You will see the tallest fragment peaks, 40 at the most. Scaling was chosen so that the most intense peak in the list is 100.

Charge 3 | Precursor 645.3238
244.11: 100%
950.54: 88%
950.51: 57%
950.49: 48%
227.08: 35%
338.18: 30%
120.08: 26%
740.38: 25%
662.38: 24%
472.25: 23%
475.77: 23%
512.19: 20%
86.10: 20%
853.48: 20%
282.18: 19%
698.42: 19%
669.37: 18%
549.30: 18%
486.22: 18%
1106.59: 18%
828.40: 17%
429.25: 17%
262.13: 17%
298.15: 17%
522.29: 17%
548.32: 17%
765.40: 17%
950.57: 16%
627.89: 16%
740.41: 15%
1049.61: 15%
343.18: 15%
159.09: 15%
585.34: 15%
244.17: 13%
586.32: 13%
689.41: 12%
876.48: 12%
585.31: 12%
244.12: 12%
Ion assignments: y2 at 244.17, y4 at 472.25, y5 at 585.34, y6 at 698.42, y9 at 1106.59, b4 at 486.22, b7 at 828.40, imm(F) at 120.08
Assignment: (+57.02)-VNNTLNDFFNLLNNPK [speculative, 30%]

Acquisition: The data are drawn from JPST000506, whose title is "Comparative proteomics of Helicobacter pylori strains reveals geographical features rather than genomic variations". Conditions of this sample: organism: Helicobacter pylori. Proteins were cut into peptides with trypsin.